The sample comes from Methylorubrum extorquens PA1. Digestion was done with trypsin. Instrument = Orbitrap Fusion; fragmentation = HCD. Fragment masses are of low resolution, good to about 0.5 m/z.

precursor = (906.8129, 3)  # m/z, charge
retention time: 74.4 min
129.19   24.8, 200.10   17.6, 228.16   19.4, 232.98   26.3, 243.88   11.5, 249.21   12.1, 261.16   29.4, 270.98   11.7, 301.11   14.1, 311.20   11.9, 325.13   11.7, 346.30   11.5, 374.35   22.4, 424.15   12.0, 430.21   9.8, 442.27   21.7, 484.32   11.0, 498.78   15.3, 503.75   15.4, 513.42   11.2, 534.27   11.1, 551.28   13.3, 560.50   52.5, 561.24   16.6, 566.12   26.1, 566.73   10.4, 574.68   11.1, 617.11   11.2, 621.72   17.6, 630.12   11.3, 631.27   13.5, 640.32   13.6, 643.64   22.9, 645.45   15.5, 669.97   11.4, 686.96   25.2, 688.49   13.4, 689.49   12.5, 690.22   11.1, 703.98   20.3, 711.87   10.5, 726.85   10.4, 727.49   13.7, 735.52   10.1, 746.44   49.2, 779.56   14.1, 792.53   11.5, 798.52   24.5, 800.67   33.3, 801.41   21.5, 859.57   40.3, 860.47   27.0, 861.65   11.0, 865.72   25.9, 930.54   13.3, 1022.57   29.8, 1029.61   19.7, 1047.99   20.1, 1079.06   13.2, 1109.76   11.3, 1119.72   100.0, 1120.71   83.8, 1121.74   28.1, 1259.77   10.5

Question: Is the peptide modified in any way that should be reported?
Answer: The answer is no.

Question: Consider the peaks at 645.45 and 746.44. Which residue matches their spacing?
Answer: A difference of 100.99 is observed; it matches threonine (T), residue mass 101.05.

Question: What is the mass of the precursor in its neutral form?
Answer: Neutral mass = 3 × (m/z − 1.00728) = 2717.417 Da.

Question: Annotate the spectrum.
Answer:
129.19,y(1)-H2O
200.10,b(2)
301.11,y(3)
442.27,b(4) or y(5)-NH3
560.50,y(11)^2
566.12,b(11)^2
617.11,y(12)^2
645.45,y(7)
686.96,b(13)^2
746.44,y(8)
800.67,b(15)^2 or b(8)
859.57,y(9)
860.47,y(9) isotope
930.54,b(17)^2
1022.57,y(10)
1029.61,b(10)
1119.72,y(11)
1120.71,y(11) isotope
1259.77,b(12)

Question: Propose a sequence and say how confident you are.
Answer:
  AKIELSSATQTEINLPYITADASGPK, confident, 99%

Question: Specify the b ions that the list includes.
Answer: b2, b10, b11, b12, b13 and b17.

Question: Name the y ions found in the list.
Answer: y3, y7, y8, y9, y10, y11 and y12.

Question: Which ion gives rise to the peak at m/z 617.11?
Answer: Peak at m/z 617.11, assigned y(12)^2: the last 12 residues (LPYITADASGPK), charge 2+.

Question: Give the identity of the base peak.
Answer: At m/z 1119.72 the ion is y(11), which denotes the last 11 residues (PYITADASGPK), charge 1+.